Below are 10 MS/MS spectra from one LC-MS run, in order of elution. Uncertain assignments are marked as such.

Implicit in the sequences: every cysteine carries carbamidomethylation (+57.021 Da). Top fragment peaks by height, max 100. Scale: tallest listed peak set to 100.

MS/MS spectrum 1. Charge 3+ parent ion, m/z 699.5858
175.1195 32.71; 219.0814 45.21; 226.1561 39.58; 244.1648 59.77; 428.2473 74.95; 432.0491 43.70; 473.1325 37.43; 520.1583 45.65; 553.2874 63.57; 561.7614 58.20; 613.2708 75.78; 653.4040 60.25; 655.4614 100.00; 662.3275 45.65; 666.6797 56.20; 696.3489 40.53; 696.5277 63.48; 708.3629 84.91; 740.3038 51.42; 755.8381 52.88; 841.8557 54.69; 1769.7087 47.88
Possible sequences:
1. AM(ox)GDEDSGDS(ph)DTS(ph)PKPSPK (prob. 25%)
2. AM(ox)GDEDS(ph)GDSDTS(ph)PKPSPK (prob. 25%)
3. AM(ox)GDEDSGDSDT(ph)S(ph)PKPSPK (prob. 15%)
4. AM(ox)GDEDS(ph)GDS(ph)DTSPKPSPK (prob. 10%)
5. none of these (prob. 25%)
Fragment ions for the leading candidate:
* 219.0814 = b2
* 226.1561 = y2-H2O
* 244.1648 = y2
* 428.2473 = y4
* 653.4040 = y6
* 740.3038 = y14-H3PO4++

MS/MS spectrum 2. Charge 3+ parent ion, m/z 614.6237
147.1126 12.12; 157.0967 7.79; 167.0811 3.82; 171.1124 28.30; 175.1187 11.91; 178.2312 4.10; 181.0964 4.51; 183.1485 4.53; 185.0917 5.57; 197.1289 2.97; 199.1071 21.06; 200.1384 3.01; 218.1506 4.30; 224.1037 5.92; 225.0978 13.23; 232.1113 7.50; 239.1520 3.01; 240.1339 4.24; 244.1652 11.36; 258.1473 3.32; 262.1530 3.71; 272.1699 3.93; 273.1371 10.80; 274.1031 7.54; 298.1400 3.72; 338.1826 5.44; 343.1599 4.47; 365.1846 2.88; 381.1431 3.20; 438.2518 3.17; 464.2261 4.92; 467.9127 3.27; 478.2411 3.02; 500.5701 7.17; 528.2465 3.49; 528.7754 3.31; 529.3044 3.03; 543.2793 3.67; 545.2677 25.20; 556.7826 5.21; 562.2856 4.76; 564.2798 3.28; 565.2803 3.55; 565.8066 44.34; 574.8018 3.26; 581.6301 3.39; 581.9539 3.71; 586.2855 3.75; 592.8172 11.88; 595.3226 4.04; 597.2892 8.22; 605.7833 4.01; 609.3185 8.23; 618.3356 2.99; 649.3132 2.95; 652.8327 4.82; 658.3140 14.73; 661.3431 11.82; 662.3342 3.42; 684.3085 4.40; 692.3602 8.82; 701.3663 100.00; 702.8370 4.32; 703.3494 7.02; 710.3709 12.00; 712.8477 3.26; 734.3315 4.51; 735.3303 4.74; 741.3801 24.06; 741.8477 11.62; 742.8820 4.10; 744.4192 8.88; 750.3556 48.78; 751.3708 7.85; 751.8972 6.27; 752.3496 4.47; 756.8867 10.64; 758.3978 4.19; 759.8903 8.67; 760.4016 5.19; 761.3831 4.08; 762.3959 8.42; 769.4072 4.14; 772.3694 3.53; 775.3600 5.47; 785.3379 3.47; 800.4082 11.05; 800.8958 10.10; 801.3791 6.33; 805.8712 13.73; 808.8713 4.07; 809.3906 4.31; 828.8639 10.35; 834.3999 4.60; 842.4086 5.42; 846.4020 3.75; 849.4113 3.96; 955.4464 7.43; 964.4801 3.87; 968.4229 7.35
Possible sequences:
1. GSPTPSPRPGS(ph)PVPGSER (prob. 98%)
Chemical formula: C74H121N24O29P | Precursor error: +1.3 ppm | Share of listed intensity explained: 38% | Stretches of unproven order: G1-S2, P3-T4, P5-S6, P7-S11, P12-V13, P14-E17
Fragment ions:
* 175.1187 = y1
* 224.1037 = b3-H2O
* 273.1371 = y5++
* 274.1031 = internal-GSE
* 343.1599 = b4
* 528.2465 = y5-NH3
* 545.2677 = y5
* 581.9539 = p-H3PO4+++
* 609.3185 = y12-H3PO4++
* 649.3132 = b13++
* 652.8327 = y13-H3PO4++
* 658.3140 = y12++
* 701.3663 = y14-H3PO4++
* 741.3801 = y7
* 741.8477 = y14-NH3++
* 750.3556 = y14++
* 751.8972 = y15-H3PO4++
* 762.3959 = b8-H2O
* 800.4082 = y16-H3PO4++
* 849.4113 = y16++
* 964.4801 = y10-H3PO4

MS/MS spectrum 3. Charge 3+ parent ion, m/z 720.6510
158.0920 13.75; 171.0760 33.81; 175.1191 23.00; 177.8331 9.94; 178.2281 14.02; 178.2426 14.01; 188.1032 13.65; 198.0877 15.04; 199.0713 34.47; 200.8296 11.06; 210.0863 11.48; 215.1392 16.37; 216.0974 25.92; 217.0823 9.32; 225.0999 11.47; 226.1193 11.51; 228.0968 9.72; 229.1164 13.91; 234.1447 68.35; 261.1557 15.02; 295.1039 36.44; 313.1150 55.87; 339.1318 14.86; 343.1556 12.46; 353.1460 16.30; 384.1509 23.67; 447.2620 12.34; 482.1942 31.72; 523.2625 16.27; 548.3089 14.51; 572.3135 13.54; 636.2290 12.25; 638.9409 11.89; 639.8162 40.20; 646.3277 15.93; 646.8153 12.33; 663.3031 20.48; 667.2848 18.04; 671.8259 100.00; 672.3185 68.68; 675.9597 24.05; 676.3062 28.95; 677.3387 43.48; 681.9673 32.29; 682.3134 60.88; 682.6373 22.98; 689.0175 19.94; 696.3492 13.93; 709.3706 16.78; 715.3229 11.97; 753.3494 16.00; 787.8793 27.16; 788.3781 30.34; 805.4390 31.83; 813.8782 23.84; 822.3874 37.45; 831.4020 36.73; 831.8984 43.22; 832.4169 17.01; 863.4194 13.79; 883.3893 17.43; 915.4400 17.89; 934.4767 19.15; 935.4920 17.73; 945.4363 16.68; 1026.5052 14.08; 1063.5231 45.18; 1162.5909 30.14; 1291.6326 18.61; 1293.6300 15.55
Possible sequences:
1. QSNASS(ph)DVEVEEKETNVSK (prob. 85%)
2. QSNAS(ph)SDVEVEEKETNVSK (prob. 10%)
Chemical formula: C83H139N24O41P | Precursor error: +2.1 ppm | Share of listed intensity explained: 37% | Stretches of unproven order: Q1-S2, N3-V8, N16-V17, S18-K19
Fragment ions for the leading candidate:
* 188.1032 = a2
* 198.0877 = b2-H2O
* 199.0713 = b2-NH3
* 216.0974 = b2
* 234.1447 = y2
* 313.1150 = b3-NH3
* 384.1509 = b4-NH3
* 447.2620 = y4
* 523.2625 = y9-H2O++
* 548.3089 = y5
* 646.3277 = y11++
* 677.3387 = y6
* 787.8793 = y14-H3PO4++
* 788.3781 = y14-H3PO4++ isotope
* 805.4390 = y7
* 831.4020 = y15-H3PO4++
* 831.8984 = y15-H3PO4++ isotope
* 934.4767 = y8
* 1063.5231 = y9
* 1162.5909 = y10
* 1291.6326 = y11

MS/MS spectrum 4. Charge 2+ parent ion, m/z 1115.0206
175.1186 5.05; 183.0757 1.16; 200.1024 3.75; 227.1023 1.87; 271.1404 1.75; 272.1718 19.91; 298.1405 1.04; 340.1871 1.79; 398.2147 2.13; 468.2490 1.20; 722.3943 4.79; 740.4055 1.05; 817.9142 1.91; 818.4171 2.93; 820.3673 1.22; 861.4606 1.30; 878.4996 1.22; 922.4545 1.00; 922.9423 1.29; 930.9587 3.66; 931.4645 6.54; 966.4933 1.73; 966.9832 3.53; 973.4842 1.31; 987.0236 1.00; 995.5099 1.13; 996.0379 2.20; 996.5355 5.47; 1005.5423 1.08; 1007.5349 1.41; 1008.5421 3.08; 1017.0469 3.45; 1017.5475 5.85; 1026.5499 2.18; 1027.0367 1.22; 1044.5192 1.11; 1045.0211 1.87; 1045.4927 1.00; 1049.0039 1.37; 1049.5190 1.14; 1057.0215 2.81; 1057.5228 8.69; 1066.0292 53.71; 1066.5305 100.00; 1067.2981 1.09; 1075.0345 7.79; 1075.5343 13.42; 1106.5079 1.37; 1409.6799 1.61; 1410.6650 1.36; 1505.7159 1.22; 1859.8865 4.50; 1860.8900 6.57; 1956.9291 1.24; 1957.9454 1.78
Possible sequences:
1. AQAPELQQEEERPGAVGS(ph)PR (prob. 90%)
Chemical formula: C89H146N29O36P | Precursor error: +2.0 ppm | Share of listed intensity explained: 74% | Stretches of unproven order: A1-Q2, P4-R12, P13-S18
Fragment ions:
* 175.1186 = y1
* 183.0757 = b2-NH3
* 200.1024 = b2
* 271.1404 = b3
* 272.1718 = y2
* 298.1405 = internal-APE
* 340.1871 = internal-PEL
* 398.2147 = y4-H3PO4
* 722.3943 = y8-H3PO4
* 817.9142 = y15-H3PO4++
* 818.4171 = y15-H3PO4++ isotope
* 820.3673 = y8
* 878.4996 = y9-H3PO4
* 930.9587 = y17-H3PO4++
* 931.4645 = y17-H3PO4++ isotope
* 966.4933 = y18-H3PO4++
* 1007.5349 = y10-H3PO4
* 1066.0292 = p-H3PO4++
* 1066.5305 = p-H3PO4++ isotope
* 1106.5079 = p-NH3++
* 1409.6799 = b12
* 1859.8865 = b18-H3PO4
* 1860.8900 = b18-H3PO4 isotope
* 1956.9291 = b19-H3PO4
* 1957.9454 = b19-H3PO4 isotope

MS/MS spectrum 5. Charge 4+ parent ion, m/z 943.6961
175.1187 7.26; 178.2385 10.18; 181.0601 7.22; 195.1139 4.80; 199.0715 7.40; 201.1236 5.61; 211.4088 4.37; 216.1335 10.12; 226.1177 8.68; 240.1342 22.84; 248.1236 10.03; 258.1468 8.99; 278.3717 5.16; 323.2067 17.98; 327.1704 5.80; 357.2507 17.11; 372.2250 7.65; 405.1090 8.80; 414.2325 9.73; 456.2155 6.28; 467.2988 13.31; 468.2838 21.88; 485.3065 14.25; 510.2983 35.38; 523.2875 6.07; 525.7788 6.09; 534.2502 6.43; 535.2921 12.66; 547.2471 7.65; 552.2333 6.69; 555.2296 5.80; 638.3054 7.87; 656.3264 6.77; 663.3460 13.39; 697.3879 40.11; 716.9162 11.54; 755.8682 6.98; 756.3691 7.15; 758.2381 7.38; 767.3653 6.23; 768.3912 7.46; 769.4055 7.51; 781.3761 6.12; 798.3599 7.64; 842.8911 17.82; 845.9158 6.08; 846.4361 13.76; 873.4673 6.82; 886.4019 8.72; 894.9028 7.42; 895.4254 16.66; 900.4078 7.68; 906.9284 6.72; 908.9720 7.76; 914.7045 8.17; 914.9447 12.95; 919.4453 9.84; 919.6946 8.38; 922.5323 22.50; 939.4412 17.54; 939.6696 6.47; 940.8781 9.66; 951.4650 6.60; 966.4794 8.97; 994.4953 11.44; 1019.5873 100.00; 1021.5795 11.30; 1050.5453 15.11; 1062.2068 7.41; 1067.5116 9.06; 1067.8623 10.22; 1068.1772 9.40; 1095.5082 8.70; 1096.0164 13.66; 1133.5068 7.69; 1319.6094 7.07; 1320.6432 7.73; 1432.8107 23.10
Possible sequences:
1. ESEKS(ph)LENETLNKEEDCHSPTSKPPKPDQPLK (prob. 40%)
2. ES(ph)EKSLENETLNKEEDCHSPTSKPPKPDQPLK (prob. 35%)
3. ESEKSLENET(ph)LNKEEDCHSPTSKPPKPDQPLK (prob. 15%)
Fragment ions for the leading candidate:
* 199.0715 = b2-H2O
* 323.2067 = internal-KPP
* 357.2507 = y3
* 405.1090 = internal-EDC
* 414.2325 = internal-PTSK
* 456.2155 = b4-H2O
* 467.2988 = y4-H2O
* 468.2838 = y4-NH3
* 485.3065 = y4
* 510.2983 = y9++
* 656.3264 = b6-H3PO4
* 663.3460 = internal-PPKPDQ
* 697.3879 = y6
* 716.9162 = y13++
* 908.9720 = y16++
* 922.5323 = y8
* 939.4412 = p-NH3++++
* 966.4794 = y17++
* 1019.5873 = y9
* 1432.8107 = y13

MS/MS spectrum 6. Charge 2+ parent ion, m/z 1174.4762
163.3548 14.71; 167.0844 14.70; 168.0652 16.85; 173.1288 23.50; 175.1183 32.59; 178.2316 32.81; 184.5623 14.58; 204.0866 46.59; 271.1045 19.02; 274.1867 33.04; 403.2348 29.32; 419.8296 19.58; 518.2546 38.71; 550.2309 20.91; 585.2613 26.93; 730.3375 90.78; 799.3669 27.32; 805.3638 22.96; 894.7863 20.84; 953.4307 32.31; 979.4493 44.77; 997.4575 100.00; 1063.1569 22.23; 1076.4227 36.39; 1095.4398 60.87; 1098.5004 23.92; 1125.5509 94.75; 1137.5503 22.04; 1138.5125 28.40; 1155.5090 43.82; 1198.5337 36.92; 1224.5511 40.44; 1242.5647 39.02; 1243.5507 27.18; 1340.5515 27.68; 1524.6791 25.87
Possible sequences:
1. SLSNS(ph)NPDISGTPTS(ph)PDDEVR (prob. 60%)
2. S(ph)LSNSNPDISGTPTS(ph)PDDEVR (prob. 20%)
3. SLS(ph)NSNPDISGTPTS(ph)PDDEVR (prob. 15%)
Fragment ions for the leading candidate:
* 173.1288 = a2
* 175.1183 = y1
* 274.1867 = y2
* 403.2348 = y3
* 518.2546 = y4
* 585.2613 = b6-H3PO4
* 730.3375 = y6
* 799.3669 = y7-H3PO4
* 997.4575 = b10-H3PO4
* 1095.4398 = b10
* 1098.5004 = y10-H3PO4
* 1155.5090 = b12-H3PO4
* 1242.5647 = y12-H3PO4
* 1340.5515 = y12

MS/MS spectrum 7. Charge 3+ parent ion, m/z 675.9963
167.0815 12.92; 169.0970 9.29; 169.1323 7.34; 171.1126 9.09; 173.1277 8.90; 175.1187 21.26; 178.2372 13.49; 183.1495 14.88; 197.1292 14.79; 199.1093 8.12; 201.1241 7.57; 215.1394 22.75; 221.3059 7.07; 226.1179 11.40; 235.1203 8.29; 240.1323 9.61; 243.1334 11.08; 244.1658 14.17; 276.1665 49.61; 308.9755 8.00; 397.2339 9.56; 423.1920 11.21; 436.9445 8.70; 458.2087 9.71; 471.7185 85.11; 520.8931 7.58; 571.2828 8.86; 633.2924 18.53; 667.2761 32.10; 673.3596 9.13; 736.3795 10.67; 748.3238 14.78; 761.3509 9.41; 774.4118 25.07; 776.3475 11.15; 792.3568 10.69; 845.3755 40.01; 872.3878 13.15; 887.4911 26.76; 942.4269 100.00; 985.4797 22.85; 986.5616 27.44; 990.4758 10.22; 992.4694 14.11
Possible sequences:
1. KYLT(ph)ASQLVPPDNQDTR (prob. 55%)
2. KYLTAS(ph)QLVPPDNQDTR (prob. 40%)
Fragment ions for the leading candidate:
* 169.1323 = internal-VP-CO
* 175.1187 = y1
* 197.1292 = internal-VP
* 276.1665 = y2
* 423.1920 = y7++
* 471.7185 = y8++
* 633.2924 = y5
* 748.3238 = y6
* 774.4118 = b7-H3PO4
* 845.3755 = y7
* 872.3878 = b7
* 887.4911 = b8-H3PO4
* 942.4269 = y8
* 985.4797 = b8
* 986.5616 = b9-H3PO4

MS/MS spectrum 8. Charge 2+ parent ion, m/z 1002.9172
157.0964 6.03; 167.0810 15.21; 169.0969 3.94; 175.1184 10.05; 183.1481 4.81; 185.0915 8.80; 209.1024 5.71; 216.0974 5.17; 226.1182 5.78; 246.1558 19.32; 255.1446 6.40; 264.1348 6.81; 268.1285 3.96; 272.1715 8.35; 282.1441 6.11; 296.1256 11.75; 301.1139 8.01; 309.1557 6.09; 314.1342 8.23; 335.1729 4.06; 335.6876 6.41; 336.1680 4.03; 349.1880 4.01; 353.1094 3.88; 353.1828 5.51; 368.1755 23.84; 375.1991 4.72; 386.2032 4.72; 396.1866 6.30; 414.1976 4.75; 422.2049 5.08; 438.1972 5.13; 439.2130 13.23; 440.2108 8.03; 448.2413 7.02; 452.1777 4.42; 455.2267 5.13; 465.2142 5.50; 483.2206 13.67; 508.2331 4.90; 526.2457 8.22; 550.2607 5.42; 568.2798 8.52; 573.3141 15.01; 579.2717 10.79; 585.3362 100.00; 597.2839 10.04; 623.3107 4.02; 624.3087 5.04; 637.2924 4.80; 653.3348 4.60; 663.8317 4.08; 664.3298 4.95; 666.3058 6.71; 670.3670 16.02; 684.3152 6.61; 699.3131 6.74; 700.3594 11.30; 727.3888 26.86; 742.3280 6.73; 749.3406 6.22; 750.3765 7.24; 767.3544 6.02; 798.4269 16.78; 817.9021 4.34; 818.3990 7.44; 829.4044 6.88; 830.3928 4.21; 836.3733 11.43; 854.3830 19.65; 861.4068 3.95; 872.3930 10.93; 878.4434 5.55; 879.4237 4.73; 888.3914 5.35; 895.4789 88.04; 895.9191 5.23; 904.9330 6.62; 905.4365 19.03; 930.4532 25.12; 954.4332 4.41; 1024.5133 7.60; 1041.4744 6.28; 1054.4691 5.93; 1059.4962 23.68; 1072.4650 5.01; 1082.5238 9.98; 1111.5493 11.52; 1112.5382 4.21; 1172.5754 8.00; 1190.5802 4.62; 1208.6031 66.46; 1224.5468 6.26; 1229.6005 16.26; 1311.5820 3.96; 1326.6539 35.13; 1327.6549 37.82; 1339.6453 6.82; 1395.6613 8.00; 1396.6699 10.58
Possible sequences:
1. S(ph)SGSLS(ph)PGLETEDPLEAR (prob. 50%)
2. SSGS(ph)LS(ph)PGLETEDPLEAR (prob. 40%)
3. SS(ph)GSLS(ph)PGLETEDPLEAR (prob. 10%)
Fragment ions for the leading candidate:
* 175.1184 = y1
* 246.1558 = y2
* 301.1139 = b4-H3PO4
* 375.1991 = y3
* 414.1976 = b5-H3PO4
* 585.3362 = y5
* 663.8317 = y12++
* 664.3298 = y12++ isotope
* 700.3594 = y6
* 829.4044 = y7
* 930.4532 = y8
* 1059.4962 = y9
* 1172.5754 = y10
* 1229.6005 = y11
* 1326.6539 = y12
* 1327.6549 = y12 isotope

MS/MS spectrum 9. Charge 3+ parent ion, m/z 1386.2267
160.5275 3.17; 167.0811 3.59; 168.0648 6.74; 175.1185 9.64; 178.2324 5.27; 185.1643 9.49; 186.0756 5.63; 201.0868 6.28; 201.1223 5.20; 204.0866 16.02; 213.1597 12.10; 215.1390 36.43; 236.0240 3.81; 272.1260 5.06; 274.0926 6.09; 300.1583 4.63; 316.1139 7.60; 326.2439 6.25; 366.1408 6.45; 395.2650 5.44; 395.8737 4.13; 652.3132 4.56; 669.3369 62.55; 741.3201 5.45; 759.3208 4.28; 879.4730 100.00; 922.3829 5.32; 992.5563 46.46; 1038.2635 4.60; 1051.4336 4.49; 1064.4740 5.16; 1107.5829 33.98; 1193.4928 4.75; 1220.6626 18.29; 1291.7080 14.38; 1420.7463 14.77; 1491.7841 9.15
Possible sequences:
1. EADLSDQYEAACES(ph)ACSEAES(ph)TTAEALDLPLPSYFR (prob. 20%)
2. EADLSDQYEAACESACS(ph)EAES(ph)TTAEALDLPLPSYFR (prob. 20%)
3. EADLSDQYEAACES(ph)ACS(ph)EAESTTAEALDLPLPSYFR (prob. 15%)
4. EADLSDQYEAACES(ph)ACSEAEST(ph)TAEALDLPLPSYFR (prob. 10%)
5. none of these (prob. 35%)
Fragment ions for the leading candidate:
* 175.1185 = y1
* 201.0868 = b2
* 201.1223 = internal-LS
* 272.1260 = internal-EAA
* 316.1139 = b3
* 652.3132 = y5-NH3
* 669.3369 = y5
* 759.3208 = b7
* 879.4730 = y7
* 922.3829 = b8
* 992.5563 = y8
* 1051.4336 = b9
* 1107.5829 = y9
* 1193.4928 = b11
* 1220.6626 = y10
* 1291.7080 = y11
* 1420.7463 = y12
* 1491.7841 = y13

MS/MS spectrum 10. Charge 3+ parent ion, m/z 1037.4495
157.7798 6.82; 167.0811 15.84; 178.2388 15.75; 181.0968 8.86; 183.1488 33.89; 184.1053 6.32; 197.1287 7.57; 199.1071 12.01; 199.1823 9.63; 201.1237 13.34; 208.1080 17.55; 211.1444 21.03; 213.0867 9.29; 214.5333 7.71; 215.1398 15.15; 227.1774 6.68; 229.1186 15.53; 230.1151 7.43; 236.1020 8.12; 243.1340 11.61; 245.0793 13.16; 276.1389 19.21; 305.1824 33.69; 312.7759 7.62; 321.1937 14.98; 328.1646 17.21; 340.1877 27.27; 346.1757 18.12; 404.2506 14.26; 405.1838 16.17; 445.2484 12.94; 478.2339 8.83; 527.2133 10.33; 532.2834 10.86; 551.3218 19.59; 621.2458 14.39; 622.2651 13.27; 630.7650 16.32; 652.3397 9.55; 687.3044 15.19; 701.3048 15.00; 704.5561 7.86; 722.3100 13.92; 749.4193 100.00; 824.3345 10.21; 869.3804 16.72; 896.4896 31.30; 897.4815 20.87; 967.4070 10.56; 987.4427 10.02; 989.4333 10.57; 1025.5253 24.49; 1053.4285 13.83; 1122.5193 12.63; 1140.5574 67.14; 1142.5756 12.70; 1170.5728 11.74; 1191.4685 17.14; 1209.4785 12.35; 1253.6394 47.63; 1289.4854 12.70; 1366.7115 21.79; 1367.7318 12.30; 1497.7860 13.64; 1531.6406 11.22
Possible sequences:
1. M(ox)KESETFS(ph)DSS(ph)PIEIIDEFPTFVSAK (prob. 75%)
2. M(ox)KESETFS(ph)DS(ph)SPIEIIDEFPTFVSAK (prob. 15%)
3. M(ox)KESETFSDS(ph)S(ph)PIEIIDEFPTFVSAK (prob. 5%)
Fragment ions for the leading candidate:
* 181.0968 = internal-PT-H2O
* 183.1488 = internal-PI-CO
* 199.1071 = internal-PT
* 199.1823 = internal-II-CO
* 201.1237 = y2-NH3
* 211.1444 = internal-PI
* 215.1398 = internal-IE-CO
* 227.1774 = internal-II
* 229.1186 = internal-ID
* 243.1340 = internal-IE
* 245.0793 = internal-DE
* 276.1389 = b2
* 305.1824 = y3
* 328.1646 = internal-FPT-H2O
* 340.1877 = internal-PIE
* 346.1757 = internal-FPT
* 404.2506 = y4
* 405.1838 = b3
* 445.2484 = internal-PTFV
* 527.2133 = b9-H3PO4++
* 551.3218 = y5
* 621.2458 = b5
* 722.3100 = b6
* 749.4193 = y7
* 869.3804 = b7
* 896.4896 = y8
* 1025.5253 = y9
* 1053.4285 = b9-H3PO4
* 1140.5574 = y10
* 1253.6394 = y11
* 1366.7115 = y12

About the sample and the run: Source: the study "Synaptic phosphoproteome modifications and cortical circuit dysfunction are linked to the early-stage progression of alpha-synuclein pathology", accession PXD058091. Sample: Mus musculus. Experimental condition: strain: C57; material: sensorimotor cortex homogenate; treatment: alpha-synuclein preformed fibrils; time: 3 months post-injection; extract: phosphopeptide enrichment (PolyMAC). The enzyme used for digestion was trypsin. The peptide ions were fragmented by HCD; the mass spectrometer was Orbitrap Fusion Lumos.